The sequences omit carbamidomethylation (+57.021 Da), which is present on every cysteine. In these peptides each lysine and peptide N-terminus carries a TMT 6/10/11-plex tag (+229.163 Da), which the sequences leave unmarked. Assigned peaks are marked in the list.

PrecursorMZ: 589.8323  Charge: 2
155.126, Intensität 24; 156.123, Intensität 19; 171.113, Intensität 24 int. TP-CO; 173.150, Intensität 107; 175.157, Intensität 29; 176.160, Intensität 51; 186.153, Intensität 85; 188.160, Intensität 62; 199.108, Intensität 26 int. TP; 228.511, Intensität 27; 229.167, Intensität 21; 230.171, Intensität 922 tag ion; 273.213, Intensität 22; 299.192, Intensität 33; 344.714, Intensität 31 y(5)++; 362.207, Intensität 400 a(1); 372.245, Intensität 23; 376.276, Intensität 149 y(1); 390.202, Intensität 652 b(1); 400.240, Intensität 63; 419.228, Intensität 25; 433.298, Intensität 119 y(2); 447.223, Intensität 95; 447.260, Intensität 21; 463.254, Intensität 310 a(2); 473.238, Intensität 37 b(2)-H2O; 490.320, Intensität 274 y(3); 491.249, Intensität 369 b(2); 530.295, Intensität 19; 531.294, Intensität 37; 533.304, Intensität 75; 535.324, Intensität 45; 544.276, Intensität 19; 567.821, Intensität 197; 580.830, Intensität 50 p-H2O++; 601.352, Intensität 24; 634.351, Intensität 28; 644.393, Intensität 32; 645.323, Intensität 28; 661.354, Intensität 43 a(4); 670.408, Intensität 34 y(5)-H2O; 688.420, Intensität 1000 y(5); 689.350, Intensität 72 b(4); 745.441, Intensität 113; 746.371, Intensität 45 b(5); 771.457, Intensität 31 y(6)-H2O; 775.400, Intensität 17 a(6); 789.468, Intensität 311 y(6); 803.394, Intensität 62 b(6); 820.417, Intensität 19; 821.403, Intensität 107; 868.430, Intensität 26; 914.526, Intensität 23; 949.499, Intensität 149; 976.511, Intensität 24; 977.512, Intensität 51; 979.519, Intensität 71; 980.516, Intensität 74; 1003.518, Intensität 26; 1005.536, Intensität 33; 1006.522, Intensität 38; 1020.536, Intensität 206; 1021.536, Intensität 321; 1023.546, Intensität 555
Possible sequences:
#1 CTPTGGK (95%)
Modifications: only the fixed ones; Monoisotopic mass: 1177.6531 Da; Bonds covered: 5 of 6; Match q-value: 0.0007; Termini: one end was not made by the enzyme; Residues whose order the peaks leave open: P3-T4

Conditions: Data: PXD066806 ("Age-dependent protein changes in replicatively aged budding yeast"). This one is from Saccharomyces cerevisiae. Experimental condition: strain: BY4743 (diploid); material: isolated nuclei. Digestion: trypsin. The data come from Q Exactive.